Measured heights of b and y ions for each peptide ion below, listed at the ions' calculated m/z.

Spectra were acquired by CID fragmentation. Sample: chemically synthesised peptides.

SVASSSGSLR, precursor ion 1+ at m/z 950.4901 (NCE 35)
863.458,130 [y9]
776.378,529 [b9]
764.390,260 [y8]
693.353,370 [y7]
663.294,210 [b8]
606.321,909 [y6]
576.262,50 [b7]
519.289,999 [y5]
432.257,390 [y4]
375.235,80 [y3]
345.177,170 [b4]
288.203,80 [y2]

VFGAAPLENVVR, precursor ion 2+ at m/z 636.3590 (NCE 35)
1097.599,20 [b11]
1025.574,230 [y10]
998.531,10 [b10]
968.552,30 [y9]
897.515,250 [y8]
826.478,999 [y7]
785.419,20 [b8]
729.425,10 [y6]
656.377,10 [b7]
616.341,20 [y5]
586.825,40 [y11++]
513.291,60 [y10++]
487.299,30 [y4]
449.261,20 [y8++]
446.240,320 [b5]
413.743,70 [y7++]
375.203,70 [b4]
373.256,20 [y3]
304.166,60 [b3]
274.187,10 [y2]
247.144,50 [b2]

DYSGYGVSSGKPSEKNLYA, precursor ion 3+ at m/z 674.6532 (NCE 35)
1101.485,20 [b11]
966.952,40 [b18++]
921.468,40 [y8]
885.421,80 [b17++]
872.431,999 [y17++]
829.336,270 [b8]
800.404,90 [y15++]
742.304,50 [b7]
718.873,280 [y14++]
690.362,20 [y13++]
643.236,50 [b6]
640.828,140 [y12++]
608.340,20 [y5]
597.312,50 [y11++]
586.214,70 [b5]
553.796,30 [y10++]
551.246,20 [b11++]
525.285,10 [y9++]
461.237,90 [y8++]
366.130,20 [b3]
279.098,70 [b2]

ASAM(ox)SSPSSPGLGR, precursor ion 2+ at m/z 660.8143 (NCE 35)
1146.510,20 [b13]
1091.515,20 [y11]
1089.488,80 [b12]
944.480,200 [y10]
857.448,200 [y9]
822.330,150 [b9]
770.416,999 [y8]
735.298,40 [b8]
673.363,50 [y7]
648.266,60 [b7]
625.296,50 [y13++]
586.331,100 [y6]
581.780,180 [y12++]
551.213,190 [b6]
546.261,110 [y11++]
499.299,460 [y5]
464.181,90 [b5]
402.246,20 [y4]
377.149,70 [b4]
345.224,10 [y3]
232.140,50 [y2]

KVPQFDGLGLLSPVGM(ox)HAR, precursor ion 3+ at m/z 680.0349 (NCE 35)
1255.704,75 [b12]
1168.672,87 [b11]
1153.615,12 [y11]
1096.593,25 [y10]
1055.588,187 [b10]
983.509,100 [y9]
955.501,325 [y18++]
942.504,87 [b9]
932.493,150 [b18++]
905.967,999 [y17++]
896.974,287 [b17++]
885.483,75 [b8]
870.425,400 [y8]
857.441,125 [y16++]
828.445,100 [b16++]
793.411,212 [y15++]
783.393,849 [y7]
772.399,112 [b7]
754.927,87 [b15++]
726.417,62 [b14++]
719.877,425 [y14++]
715.377,87 [b6]
686.340,75 [y6]
662.364,849 [y13++]
633.853,125 [y12++]
628.356,375 [b12++]
600.350,87 [b5]
587.272,262 [y5]
584.840,175 [b11++]
577.311,100 [y11++]
548.800,112 [y10++]
530.250,100 [y4]
528.298,225 [b10++]
492.258,100 [y9++]
471.756,37 [b9++]
453.282,50 [b4]
443.245,25 [b8++]
435.716,312 [y8++]
392.200,287 [y7++]
386.703,25 [b7++]
383.215,62 [y3]
358.192,25 [b6++]
343.674,62 [y6++]
325.223,25 [b3]
300.679,12 [b5++]
294.140,37 [y5++]
246.156,25 [y2]
228.171,62 [b2]
227.145,50 [b4++]

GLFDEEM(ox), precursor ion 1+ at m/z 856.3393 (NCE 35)
799.318,20 [y6]
691.293,999 [b6]
686.234,749 [y5]
562.251,280 [b5]
539.165,390 [y4]
433.208,110 [b4]
424.138,110 [y3]
318.181,30 [b3]
295.096,170 [y2]

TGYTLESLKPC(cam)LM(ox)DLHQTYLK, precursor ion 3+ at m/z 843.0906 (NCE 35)
1625.755,20 [b14]
1534.739,140 [y12]
1510.728,10 [b13]
1437.687,10 [y11]
1277.656,20 [y10]
1250.609,10 [b11]
1213.608,30 [y20++]
1191.079,130 [b20++]
1185.098,50 [y19++]
1164.572,60 [y9]
1134.537,80 [b19++]
1103.566,729 [y18++]
1090.578,70 [b10]
1053.006,799 [b18++]
1017.536,100 [y8]
1002.482,90 [b17++]
996.500,999 [y16++]
993.525,70 [b9]
938.453,70 [b16++]
931.979,849 [y15++]
902.509,110 [y7]
888.463,250 [y14++]
869.923,30 [b15++]
865.430,50 [b8]
831.921,350 [y13++]
813.381,150 [b14++]
789.425,200 [y6]
767.873,659 [y12++]
755.868,90 [b13++]
752.346,50 [b7]
719.347,50 [y11++]
682.350,60 [b12++]
665.314,100 [b6]
652.366,80 [y5]
639.332,50 [y10++]
625.808,30 [b11++]
582.790,30 [y9++]
545.793,30 [b10++]
536.271,60 [b5]
524.308,60 [y4]
509.272,20 [y8++]
497.266,20 [b9++]
451.758,10 [y7++]
423.187,90 [b4]
395.216,110 [y6++]
326.687,10 [y5++]
322.140,60 [b3]
260.197,20 [y2]

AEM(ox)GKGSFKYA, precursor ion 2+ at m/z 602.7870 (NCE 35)
1004.487,40 [y9]
952.456,390 [b9]
857.452,90 [y8]
824.361,140 [b8]
800.430,40 [y7]
677.292,60 [b7]
672.335,70 [y6]
590.260,40 [b6]
567.268,150 [y10++]
558.263,999 [b10++]
533.239,50 [b5]
528.282,120 [y4]
502.747,370 [y9++]
476.731,220 [b9++]
412.684,10 [b8++]
405.144,20 [b4]
381.213,60 [y3]
348.122,30 [b3]
253.118,240 [y2]
201.087,50 [b2]

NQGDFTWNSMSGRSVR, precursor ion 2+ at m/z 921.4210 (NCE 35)
1667.723,50 [b15]
1481.623,20 [b13]
993.489,10 [y9]
879.447,30 [y8]
864.400,30 [y15++]
800.370,40 [y14++]
792.414,10 [y7]
771.860,20 [y13++]
714.346,999 [y12++]
640.812,20 [y11++]
590.288,10 [y10++]
361.219,10 [y3]

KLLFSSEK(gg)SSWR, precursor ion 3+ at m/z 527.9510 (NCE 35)
1227.575,10 [y9]
1080.507,40 [y8]
993.475,20 [y7]
906.443,40 [y6]
805.445,250 [b7]
777.400,150 [y5]
727.375,430 [y11++]
704.367,50 [b11++]
676.403,100 [b6]
670.833,430 [y10++]
614.291,330 [y9++]
611.327,30 [b10++]
589.371,130 [b5]
567.811,50 [b9++]
540.757,190 [y8++]
535.262,999 [y4]
502.339,330 [b4]
497.241,220 [y7++]
453.725,50 [y6++]
448.230,430 [y3]
389.204,529 [y5++]
361.198,190 [y2]
355.270,150 [b3]
338.705,60 [b6++]
268.135,10 [y4++]
242.186,40 [b2]
224.619,40 [y3++]
175.119,60 [y1]

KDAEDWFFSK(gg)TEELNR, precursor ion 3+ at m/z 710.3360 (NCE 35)
1384.686,20 [y10]
1237.617,100 [y9]
1126.484,180 [b9]
1090.549,180 [y8]
1039.452,470 [b8]
1003.517,110 [y7]
1000.953,699 [y15++]
977.945,40 [b15++]
943.439,210 [y14++]
920.923,170 [b14++]
907.921,30 [y13++]
892.384,589 [b7]
864.381,130 [b13++]
799.860,170 [b12++]
785.886,220 [y11++]
761.379,999 [y6]
745.315,280 [b6]
735.338,110 [b11++]
692.846,639 [y10++]
684.815,260 [b10++]
660.331,609 [y5]
619.312,480 [y9++]
563.746,60 [b9++]
559.236,300 [b5]
545.778,430 [y8++]
531.289,380 [y4]
520.230,30 [b8++]
502.262,260 [y7++]
446.695,20 [b7++]
444.209,60 [b4]
402.246,270 [y3]
381.193,40 [y6++]
373.161,20 [b6++]
315.166,20 [b3]
289.162,120 [y2]
244.129,50 [b2]

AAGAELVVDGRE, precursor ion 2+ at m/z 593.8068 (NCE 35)
1044.532,61 [y10]
1039.553,91 [b11]
987.511,30 [y9]
916.473,182 [y8]
883.452,30 [b10]
826.430,161 [b9]
787.431,303 [y7]
711.404,252 [b8]
674.347,575 [y6]
612.335,373 [b7]
575.278,999 [y5]
558.288,101 [y11++]
522.770,111 [y10++]
520.280,596 [b11++]
513.267,394 [b6]
494.259,50 [y9++]
476.210,484 [y4]
458.740,30 [y8++]
400.183,81 [b5]
361.183,232 [y3]
337.677,10 [y6++]
304.162,20 [y2]
271.140,61 [b4]
200.103,30 [b3]